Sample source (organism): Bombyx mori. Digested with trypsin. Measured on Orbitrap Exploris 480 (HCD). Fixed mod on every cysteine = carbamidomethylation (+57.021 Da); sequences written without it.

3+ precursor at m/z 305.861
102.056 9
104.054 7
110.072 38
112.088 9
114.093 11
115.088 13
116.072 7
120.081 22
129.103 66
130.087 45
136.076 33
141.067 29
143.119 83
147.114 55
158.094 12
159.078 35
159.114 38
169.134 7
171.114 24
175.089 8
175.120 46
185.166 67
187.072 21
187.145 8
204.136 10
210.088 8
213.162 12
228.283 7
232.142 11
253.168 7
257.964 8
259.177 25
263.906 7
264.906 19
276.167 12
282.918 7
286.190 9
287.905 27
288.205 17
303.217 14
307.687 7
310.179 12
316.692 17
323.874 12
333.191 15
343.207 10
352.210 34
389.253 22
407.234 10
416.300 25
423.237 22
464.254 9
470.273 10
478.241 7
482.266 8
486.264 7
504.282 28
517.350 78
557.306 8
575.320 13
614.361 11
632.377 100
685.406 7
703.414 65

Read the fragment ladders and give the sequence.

Neutral mass 914.561 Da (precursor m/z 305.861, 3+).

Reading from the C-terminal end, the y series starts at water plus a proton (19.018):
y1 147.114: +128.096 = K
y2 303.217: +156.103 = R
y3 416.300: +113.083 = L/I
y4 517.350: +101.050 = T
y5 632.377: +115.027 = D
y6 703.414: +71.037 = A
Subtracting the last y ion from MH+: 212.15 = perhaps L/I + V (order unknown)

These steps get as far as <212.15>ADTLRK, leaving the gaps open. L = Leu or Ile.

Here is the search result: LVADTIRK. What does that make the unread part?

Gap 212.15 -> LV (212.152)
Total: 914.555 Da calculated, 914.561 Da from the precursor.

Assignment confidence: secure
Identified fragments: y1 = 147.114; y2 = 303.217; y3 = 416.300; y4 = 517.350; y4^2+ = 259.177; y5 = 632.377; y5^2+ = 316.692; y6 = 703.414; y6^2+ = 352.210; b2 = 213.162; y1-H2O = 129.103; y1-NH3 = 130.087; y2-NH3 = 286.190; y5-H2O = 614.361; y5-H2O^2+ = 307.687; y6-H2O = 685.406; y6-H2O^2+ = 343.207; b5-H2O = 482.266; a2 = 185.166; internal VA-CO = 143.119; internal AD-CO = 159.078; internal VA = 171.114; internal AD = 187.072; Imm-R-NH3 = 112.088